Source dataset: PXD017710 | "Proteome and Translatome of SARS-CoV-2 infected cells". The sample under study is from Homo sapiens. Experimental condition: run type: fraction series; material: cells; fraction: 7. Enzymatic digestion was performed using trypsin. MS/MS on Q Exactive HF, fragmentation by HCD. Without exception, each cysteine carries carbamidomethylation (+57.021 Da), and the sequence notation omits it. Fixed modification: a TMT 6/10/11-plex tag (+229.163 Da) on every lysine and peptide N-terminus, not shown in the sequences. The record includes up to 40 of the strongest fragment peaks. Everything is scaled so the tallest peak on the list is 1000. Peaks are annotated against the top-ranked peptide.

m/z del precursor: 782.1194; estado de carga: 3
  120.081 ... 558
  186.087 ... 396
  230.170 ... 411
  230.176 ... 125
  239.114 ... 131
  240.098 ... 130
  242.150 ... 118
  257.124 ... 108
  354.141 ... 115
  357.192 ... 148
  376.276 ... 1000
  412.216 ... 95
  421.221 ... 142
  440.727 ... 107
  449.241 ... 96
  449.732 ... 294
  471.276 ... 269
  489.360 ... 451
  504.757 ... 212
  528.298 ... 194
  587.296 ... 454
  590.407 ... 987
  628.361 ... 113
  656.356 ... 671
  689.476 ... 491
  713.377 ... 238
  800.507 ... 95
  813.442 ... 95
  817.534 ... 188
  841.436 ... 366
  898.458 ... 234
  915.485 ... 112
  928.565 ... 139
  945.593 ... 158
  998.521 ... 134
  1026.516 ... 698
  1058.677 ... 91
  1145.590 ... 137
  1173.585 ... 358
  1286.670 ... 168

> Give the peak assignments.
376.276 → y1+ +K
489.360 → y2+ +L
590.407 → y3+ +T
689.476 → y4+ +V
817.534 → y5+ +Q
945.593 → y6+ +Q
1058.677 → y7+ +I
471.276 → b3+ +GPS
528.298 → b4+ +G
656.356 → b5+ +Q
713.377 → b6+ +G
841.436 → b7+ +Q
898.458 → b8+ +G
1026.516 → b9+ +Q
1173.585 → b10+ +F
1286.670 → b11+ +L
800.507 → y5-NH3+
928.565 → y6-NH3+
628.361 → a5+
813.442 → a7+
998.521 → a9+
1145.590 → a10+
186.087 → internal GQ
242.150 → internal IQ
257.124 → internal QQ
120.081 → F immonium
230.170 → cleaved tag

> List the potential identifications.
GPSGQGQGQFLIQQVTLK, very strong

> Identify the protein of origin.
Mannosyl-oligosaccharide glucosidase (MOGS, Q13724), residues 310 to 327.